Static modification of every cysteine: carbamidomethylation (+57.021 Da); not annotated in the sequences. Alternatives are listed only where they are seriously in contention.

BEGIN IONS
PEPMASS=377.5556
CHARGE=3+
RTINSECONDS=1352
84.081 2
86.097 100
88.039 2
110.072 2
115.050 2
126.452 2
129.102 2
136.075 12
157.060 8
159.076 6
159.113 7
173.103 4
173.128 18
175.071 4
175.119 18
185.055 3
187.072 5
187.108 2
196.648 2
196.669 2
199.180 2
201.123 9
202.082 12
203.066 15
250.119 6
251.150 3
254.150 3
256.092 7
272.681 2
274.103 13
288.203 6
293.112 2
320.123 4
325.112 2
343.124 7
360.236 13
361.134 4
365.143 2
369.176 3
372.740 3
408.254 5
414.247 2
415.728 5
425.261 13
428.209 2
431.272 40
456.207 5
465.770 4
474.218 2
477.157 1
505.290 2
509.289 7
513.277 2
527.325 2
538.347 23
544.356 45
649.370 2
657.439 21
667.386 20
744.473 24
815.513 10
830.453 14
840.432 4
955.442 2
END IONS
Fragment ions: imm. L/I = 86.097, y5 = 544.356, y4 = 431.272, y7 = 744.473, y6 = 657.439, y1 = 175.119, a2 = 173.128, int SD = 203.066, y3 = 360.236, int SDA = 274.103, y8 = 815.513, b2 = 201.123, int SDA-H2O = 256.092, y10 2+ = 509.289, int AS = 159.076, y8 2+ = 408.254, b5-H2O = 456.207, int DA = 187.072, int SD-CO = 175.071, int SDAS = 361.134, y9 2+ = 465.770, b4-H2O = 369.176, y7 2+ = 372.740, int SD-H2O = 185.055, b5 = 474.218, y5-NH3 = 527.325, imm. K-NH3 = 84.081, imm. D = 88.039, y4-NH3 = 414.247, y5 2+ = 272.681
Peptide: LSDASLLAGKR (very high, 99%)
Mods: none; Elemental formula: C48H87N15O16; Calculated monoisotopic mass: 1129.6455 Da; Intensity explained: 69%; Cleavages seen: 9 of 10; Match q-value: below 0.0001
Probable second peptide in the scan: VSNYELHIR (3+, m/z 377.54): b2 = 187.108, y2 = 288.203, y3 = 425.261, y4 = 538.347, y5 = 667.386, y6 = 830.453

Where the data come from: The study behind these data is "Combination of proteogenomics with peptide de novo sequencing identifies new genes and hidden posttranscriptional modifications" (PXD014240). Species sampled: Sordaria macrospora. The sample: strain: R19027 (wild type); genotype: wild type; genome: PRJNA391581; material: mycelium; time: 7 days; medium: BMM liquid medium; method: trypsin digestion, pH 8. Enzyme used for proteolysis: trypsin.